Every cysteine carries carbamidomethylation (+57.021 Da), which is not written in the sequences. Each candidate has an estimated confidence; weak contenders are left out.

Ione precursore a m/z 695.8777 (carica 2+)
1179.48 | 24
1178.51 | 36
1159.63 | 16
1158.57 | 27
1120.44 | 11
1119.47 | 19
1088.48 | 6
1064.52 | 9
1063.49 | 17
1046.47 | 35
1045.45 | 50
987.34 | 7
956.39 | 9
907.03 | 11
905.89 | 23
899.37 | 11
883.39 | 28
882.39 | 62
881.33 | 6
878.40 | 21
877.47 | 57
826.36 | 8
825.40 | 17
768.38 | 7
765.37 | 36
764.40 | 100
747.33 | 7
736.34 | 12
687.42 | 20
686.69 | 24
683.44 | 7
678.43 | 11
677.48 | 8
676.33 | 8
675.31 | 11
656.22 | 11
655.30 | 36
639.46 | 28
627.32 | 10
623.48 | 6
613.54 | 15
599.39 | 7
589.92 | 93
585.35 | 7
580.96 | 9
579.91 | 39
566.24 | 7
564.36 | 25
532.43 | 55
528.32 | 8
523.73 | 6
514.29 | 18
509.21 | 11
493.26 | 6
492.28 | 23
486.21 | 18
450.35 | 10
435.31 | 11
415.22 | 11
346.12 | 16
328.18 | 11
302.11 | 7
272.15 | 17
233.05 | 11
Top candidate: IVDWLAENFKR (confident)
Molecular formula: C65H99N17O17
Calculated monoisotopic mass: 1389.7405 Da
Precursor mass error: +0.3 ppm
Cleavages seen: 8 of 10
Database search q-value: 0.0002
Measured neutral mass: 1389.741 Da
Labelled peaks: [(328.18, "b3"), (450.35, "y3"), (486.21, "a4"), (514.29, "b4"), (532.43, "y8^2"), (564.36, "y4"), (589.92, "y9^2"), (599.39, "a5"), (627.32, "b5"), (639.46, "y10^2"), (675.31, "y5-18"), (747.33, "y6-17"), (764.40, "y6"), (765.37, "y6 isotope"), (877.47, "y7"), (878.40, "y7 isotope"), (1063.49, "y8"), (1064.52, "y8 isotope"), (1088.48, "b9"), (1178.51, "y9"), (1179.48, "y9 isotope")]

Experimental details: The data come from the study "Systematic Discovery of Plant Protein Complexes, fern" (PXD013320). organism=Ceratopteris richardii. Sample details: run type: fraction series; material: frond extract; extract: native extract, size exclusion chromatography. Protein cleavage by trypsin. Spectrometer: Orbitrap Fusion. Fragment m/z values are accurate only to about 0.5.